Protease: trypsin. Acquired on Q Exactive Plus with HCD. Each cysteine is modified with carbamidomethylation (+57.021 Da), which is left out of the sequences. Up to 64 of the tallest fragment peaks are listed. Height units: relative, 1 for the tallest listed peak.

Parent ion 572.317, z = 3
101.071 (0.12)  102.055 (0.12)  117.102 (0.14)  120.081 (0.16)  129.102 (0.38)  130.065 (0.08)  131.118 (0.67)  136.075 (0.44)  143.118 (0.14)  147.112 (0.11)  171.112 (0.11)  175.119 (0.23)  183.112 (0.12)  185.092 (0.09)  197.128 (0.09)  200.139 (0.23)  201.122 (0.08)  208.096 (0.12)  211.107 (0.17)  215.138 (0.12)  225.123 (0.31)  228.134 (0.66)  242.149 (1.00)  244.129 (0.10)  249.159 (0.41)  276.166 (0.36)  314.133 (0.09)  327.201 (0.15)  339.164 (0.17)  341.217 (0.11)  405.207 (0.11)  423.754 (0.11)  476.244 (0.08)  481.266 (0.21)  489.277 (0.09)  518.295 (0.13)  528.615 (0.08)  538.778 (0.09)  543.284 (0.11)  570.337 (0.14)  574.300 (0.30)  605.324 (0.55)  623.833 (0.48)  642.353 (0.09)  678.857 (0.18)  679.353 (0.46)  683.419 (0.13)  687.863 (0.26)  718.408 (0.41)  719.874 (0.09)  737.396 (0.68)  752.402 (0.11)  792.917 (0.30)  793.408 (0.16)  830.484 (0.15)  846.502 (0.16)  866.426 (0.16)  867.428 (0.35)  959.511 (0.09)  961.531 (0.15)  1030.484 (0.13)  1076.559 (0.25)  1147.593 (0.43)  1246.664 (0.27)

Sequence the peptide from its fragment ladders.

Precursor (3+) at m/z 572.317: neutral mass 1713.929 Da.

y ladder as read from the C-terminus, with water plus a proton (19.018) as the base:
y1 175.119: +156.101 = R
y2 276.166: +101.047 = T
y3 405.207: +129.041 = E
y4 518.295: +113.088 = L/I
y5 605.324: +87.029 = S
y6 718.408: +113.084 = L/I
y7 846.502: +128.094 = K
y8 961.531: +115.029 = D
y9 1076.559: +115.028 = D
y10 1147.593: +71.034 = A
y11 1246.664: +99.071 = V
Interval from the last y ion to the full peptide (MH+): 468.27 = an open gap

b ladder (N-terminus first), start = proton (1.007):
b2 242.149: +241.142 = possibly L/I + Q (order not shown)
b3 341.217: +99.068 = V

Between the cleavages of b 341.217 and y 1246.664, by the precursor mass: 128.06 = Q

Reading, N- to C-terminus: <gap 241.142>VQVADDKLSLETR (unresolved stretches are given as masses). Any L could be I.

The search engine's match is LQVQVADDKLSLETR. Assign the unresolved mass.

The gap of 241.142 is LQ, calculated 241.143.
Total: 1713.926 Da calculated, 1713.929 Da from the precursor.

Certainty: 0.99
Fragment assignments:
| m/z | ion |
|---|---|
| 101.071 | Q immonium |
| 102.055 | E immonium |
| 143.118 | int(VA-CO) |
| 171.112 | int(VA) |
| 175.119 | y1 |
| 183.112 | int(LS-H2O) |
| 200.139 | int(QV-CO) |
| 201.122 | int(LS) |
| 225.123 | b2-NH3 |
| 228.134 | int(QV) |
| 242.149 | b2 |
| 244.129 | int(DK) |
| 276.166 | y2 |
| 327.201 | int(VQV) |
| 341.217 | b3 |
| 405.207 | y3 |
| 423.754 | y7 2+ |
| 481.266 | y8 2+ |
| 518.295 | y4 |
| 538.778 | y9 2+ |
| 574.300 | y10 2+ |
| 605.324 | y5 |
| 623.833 | y11 2+ |
| 678.857 | y12-H2O 2+ |
| 679.353 | y12-NH3 2+ |
| 687.863 | y12 2+ |
| 718.408 | y6 |
| 737.396 | y13 2+ |
| 792.917 | y14-NH3 2+ |
| 846.502 | y7 |
| 961.531 | y8 |
| 1076.559 | y9 |
| 1147.593 | y10 |
| 1246.664 | y11 |